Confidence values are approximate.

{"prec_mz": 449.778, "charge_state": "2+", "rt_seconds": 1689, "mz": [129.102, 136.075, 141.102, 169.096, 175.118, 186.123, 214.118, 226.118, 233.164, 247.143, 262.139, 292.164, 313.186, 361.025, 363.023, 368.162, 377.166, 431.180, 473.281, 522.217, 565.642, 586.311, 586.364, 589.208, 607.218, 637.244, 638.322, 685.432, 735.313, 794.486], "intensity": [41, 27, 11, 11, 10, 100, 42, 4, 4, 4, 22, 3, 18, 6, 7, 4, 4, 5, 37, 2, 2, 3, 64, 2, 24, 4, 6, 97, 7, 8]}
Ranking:
1. NVVLGQIR: 95%
Chemical formula: C39H71N13O11 | Theoretical neutral mass: 897.5396 Da | Share of listed intensity explained: 64% | Bond coverage: 4 of 7 | Source protein: Trehalose monomycolate transport factor A (ttfA, A0QQF4) | Location: 71-78 | Precursor neutral mass: 897.541 Da | Residues the ladder does not order: N1-V2, G5-I7
Assigned peaks: 186.123 -> a2; 685.432 -> y6; 586.364 -> y5; 214.118 -> b2; 473.281 -> y4; 313.186 -> b3; 175.118 -> y1

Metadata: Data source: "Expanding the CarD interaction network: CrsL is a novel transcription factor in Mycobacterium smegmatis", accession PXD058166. Sample species: Mycolicibacterium smegmatis. Sample details: material: cells; genotype: ApeB-FLAG; treatment: anhydrotetracycline induction; dose: 10 ng/mL anhydrotetracycline; time: stationary phase (24 h); medium: Middlebrook 7H9 with 0.2% glycerol and 0.05% Tween 80; extract: anti-FLAG immunoprecipitation eluate. Digestion protease: trypsin. Measured on Orbitrap Fusion Lumos (HCD).